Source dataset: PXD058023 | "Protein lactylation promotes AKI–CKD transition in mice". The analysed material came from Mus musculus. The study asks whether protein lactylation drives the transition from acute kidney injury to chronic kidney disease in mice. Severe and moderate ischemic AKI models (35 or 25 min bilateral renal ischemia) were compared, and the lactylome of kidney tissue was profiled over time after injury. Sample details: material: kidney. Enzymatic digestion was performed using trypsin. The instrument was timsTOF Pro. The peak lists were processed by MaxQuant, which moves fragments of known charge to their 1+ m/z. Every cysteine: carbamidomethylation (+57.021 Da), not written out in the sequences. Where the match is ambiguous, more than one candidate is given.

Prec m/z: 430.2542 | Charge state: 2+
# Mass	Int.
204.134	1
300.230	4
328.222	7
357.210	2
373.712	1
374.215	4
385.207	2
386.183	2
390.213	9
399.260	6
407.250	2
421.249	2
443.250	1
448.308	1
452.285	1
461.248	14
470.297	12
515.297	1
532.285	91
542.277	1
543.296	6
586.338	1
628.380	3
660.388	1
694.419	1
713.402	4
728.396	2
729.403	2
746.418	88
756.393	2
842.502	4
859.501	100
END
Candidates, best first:
1. K[+86.0368]LAAWGK [75%]
2. LK[+86.0368]AAWGK [10%]
Peaks accounted for under the best match:
prec: 859.501
y5: 532.285
y4: 461.248
b4: 470.297
y3: 390.213
b2: 328.222
b3: 399.260
a2: 300.230
b6: 713.402
internal AAWG: 386.183
prec-H2O++: 421.249
y2: 204.134
b4-H2O: 452.285